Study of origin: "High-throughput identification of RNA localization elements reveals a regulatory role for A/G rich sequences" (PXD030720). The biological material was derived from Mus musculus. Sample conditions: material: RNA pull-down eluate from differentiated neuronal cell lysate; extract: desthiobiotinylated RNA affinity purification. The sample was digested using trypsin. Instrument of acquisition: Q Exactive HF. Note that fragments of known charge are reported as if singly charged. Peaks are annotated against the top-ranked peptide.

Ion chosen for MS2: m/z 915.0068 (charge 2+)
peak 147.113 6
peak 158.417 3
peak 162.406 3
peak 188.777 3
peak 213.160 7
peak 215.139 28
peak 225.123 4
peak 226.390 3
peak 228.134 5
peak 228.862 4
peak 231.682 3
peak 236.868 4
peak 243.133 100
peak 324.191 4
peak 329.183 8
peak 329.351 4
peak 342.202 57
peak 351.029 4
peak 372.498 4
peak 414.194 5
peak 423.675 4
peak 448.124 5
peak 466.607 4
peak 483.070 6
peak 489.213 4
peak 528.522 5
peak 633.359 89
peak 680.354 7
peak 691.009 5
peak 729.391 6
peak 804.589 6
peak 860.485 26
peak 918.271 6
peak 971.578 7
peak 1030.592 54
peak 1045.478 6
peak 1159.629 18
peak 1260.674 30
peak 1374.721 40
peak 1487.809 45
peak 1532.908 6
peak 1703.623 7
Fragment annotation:
ion	m/z
y1	147.113
y5	633.359
y7	860.485
y9	1030.592
y10	1159.629
y11	1260.674
y12	1374.721
y13	1487.809
b2	243.133
b3	342.202
b2-H2O	225.123
b3-H2O	324.191
a2	215.139
LV internal	213.160
LN internal	228.134
LNT internal	329.183
Candidate: ELVLNTEGINLPELFK - near certain
Mods: none | Calculated mass: 1827.9982 Da | Precursor mass error: +0.5 ppm | Intensity explained: 80% | Backbone bonds with an ion: 9 of 15 | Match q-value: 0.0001 | From protein: DNA-directed RNA polymerase I subunit RPA1 (Polr1a, O35134) | Residues: 1572-1587 | Organism: Mus musculus | Order not shown by the fragments: E1-L2, G8-I9, N10-L11, P12-F15